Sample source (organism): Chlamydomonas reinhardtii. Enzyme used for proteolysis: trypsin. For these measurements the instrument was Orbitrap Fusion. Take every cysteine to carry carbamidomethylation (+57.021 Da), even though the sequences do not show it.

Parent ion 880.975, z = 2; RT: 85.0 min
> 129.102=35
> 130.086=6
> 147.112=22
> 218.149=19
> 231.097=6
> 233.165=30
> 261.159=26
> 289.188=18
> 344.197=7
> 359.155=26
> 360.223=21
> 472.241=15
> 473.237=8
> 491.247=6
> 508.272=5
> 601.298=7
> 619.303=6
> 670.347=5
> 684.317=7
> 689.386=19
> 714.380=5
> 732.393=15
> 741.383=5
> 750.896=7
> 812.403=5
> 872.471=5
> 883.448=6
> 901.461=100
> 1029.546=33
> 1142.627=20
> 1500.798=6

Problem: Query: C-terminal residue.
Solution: Lysine, written K.

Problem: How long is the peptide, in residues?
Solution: 16 residues.

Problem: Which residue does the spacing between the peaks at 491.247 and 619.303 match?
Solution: Observed 128.056, residue mass 128.059, matched to glutamine (Q).

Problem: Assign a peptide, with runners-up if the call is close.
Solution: FLTEQLKPDSLEAAAK
Confidence: confident

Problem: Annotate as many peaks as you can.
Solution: 147.112 y1, 218.149 y2, 289.188 y3, 360.223 y4, 689.386 y7, 901.461 y9, 1029.546 y10, 1142.627 y11, 1500.798 y14, 750.896 y14 2+, 261.159 b2, 491.247 b4, 619.303 b5, 732.393 b6, 129.102 y1-H2O, 130.086 y1-NH3, 472.241 y5-NH3, 883.448 y9-H2O, 344.197 b3-H2O, 473.237 b4-H2O, 601.298 b5-H2O, 714.380 b6-H2O, 233.165 a2, 872.471 precursor-NH3 2+, 231.097 int TE, 359.155 int TEQ

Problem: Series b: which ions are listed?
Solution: b2, b4, b5 and b6.